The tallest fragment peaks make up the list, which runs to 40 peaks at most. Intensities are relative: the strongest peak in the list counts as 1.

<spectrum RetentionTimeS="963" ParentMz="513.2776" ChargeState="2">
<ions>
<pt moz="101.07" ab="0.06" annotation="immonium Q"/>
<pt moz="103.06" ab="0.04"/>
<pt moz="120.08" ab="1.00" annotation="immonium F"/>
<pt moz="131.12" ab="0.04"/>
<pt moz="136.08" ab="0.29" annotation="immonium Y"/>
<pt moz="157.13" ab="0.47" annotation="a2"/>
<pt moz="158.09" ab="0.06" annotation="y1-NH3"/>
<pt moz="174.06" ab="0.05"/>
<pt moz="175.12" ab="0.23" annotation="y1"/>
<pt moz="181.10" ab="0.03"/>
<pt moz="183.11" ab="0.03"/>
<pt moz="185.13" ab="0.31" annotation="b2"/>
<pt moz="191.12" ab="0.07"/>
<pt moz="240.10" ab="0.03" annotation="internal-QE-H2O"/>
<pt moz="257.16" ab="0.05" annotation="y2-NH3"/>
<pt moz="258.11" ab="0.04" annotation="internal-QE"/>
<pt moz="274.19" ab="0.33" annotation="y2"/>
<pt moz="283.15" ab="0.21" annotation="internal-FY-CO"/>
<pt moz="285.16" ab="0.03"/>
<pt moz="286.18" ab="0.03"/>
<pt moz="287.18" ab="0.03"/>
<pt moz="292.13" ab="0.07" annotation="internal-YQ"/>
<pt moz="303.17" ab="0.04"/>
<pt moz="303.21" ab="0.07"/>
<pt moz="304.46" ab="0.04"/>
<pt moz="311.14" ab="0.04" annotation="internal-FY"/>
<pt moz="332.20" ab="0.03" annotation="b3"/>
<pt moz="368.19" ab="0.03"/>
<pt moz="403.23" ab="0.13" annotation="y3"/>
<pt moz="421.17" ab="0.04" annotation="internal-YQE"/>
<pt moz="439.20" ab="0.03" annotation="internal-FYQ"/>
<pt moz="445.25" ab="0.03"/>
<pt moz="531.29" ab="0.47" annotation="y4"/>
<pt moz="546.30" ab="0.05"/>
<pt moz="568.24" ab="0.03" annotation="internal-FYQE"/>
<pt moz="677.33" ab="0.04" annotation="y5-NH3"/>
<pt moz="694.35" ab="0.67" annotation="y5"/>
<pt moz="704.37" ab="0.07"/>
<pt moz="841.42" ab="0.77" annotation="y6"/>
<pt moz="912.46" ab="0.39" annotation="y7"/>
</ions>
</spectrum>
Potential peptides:
1. LAFYQEVR (confidence 99%)
Mods: none; Elemental formula: C48H72N12O13; Cleavages seen: 7 of 7; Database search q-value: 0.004; From protein: Gas vesicle protein GvpC (gvpC, A0ACC7S114); Neutral mass: 1024.541 Da; Peptide ends: one end was not made by the enzyme; Order not shown by the fragments: none

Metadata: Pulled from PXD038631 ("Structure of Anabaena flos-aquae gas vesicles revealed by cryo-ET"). Biological source: Dolichospermum flos-aquae 04-10. Sample conditions: material: purified gas vesicles; treatment: cross-linker DSSO. Peptides were produced with trypsin as the protease. These are HCD spectra acquired on Q Exactive HF.